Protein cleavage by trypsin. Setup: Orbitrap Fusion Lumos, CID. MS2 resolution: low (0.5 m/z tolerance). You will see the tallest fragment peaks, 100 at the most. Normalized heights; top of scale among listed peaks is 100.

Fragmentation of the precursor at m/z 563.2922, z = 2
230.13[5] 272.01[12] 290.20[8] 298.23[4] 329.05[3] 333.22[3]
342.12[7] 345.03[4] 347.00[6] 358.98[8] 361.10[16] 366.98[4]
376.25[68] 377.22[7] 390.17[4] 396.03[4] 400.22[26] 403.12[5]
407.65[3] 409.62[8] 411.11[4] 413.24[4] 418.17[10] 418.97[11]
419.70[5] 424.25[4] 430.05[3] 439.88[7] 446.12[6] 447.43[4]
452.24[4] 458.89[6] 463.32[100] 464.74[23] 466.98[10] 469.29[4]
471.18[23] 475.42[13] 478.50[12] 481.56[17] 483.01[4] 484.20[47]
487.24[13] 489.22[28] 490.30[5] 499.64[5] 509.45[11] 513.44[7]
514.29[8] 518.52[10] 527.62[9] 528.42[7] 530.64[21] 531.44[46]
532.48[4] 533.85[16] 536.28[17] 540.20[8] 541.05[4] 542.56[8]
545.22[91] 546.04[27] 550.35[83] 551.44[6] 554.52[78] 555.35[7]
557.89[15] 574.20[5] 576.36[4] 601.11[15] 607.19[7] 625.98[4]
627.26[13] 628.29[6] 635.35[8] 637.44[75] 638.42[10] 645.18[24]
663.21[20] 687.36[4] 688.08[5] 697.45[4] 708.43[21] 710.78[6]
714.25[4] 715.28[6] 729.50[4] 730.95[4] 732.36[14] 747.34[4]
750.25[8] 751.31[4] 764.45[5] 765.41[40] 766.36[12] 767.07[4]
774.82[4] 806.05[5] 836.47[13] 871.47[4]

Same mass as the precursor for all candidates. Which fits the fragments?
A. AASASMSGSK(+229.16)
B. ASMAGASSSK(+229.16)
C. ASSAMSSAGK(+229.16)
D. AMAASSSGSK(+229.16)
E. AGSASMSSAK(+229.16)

B
Matching b and y ions: 8 for A, 17 for B, 4 for C, 7 for D and 6 for E.

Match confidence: 0.99
Labelled peaks: 290.20 [b3]; 333.22 [a4]; 361.10 [b4]; 376.25 [y1]; 377.22 [y1 M+1]; 400.22 [b5-H2O]; 418.17 [b5]; 418.97 [y7 2+]; 463.32 [y2]; 471.18 [b6-H2O]; 484.20 [y8 2+]; 489.22 [b6]; 490.30 [b6 M+1]; 550.35 [y3]; 551.44 [y3 M+1]; 554.52 [precursor-H2O 2+]; 637.44 [y4]; 638.42 [y4 M+1]; 645.18 [b8-H2O]; 663.21 [b8]; 708.43 [y5]; 732.36 [b9-H2O]; 750.25 [b9]; 751.31 [b9 M+1]; 765.41 [y6]; 766.36 [y6 M+1]; 836.47 [y7]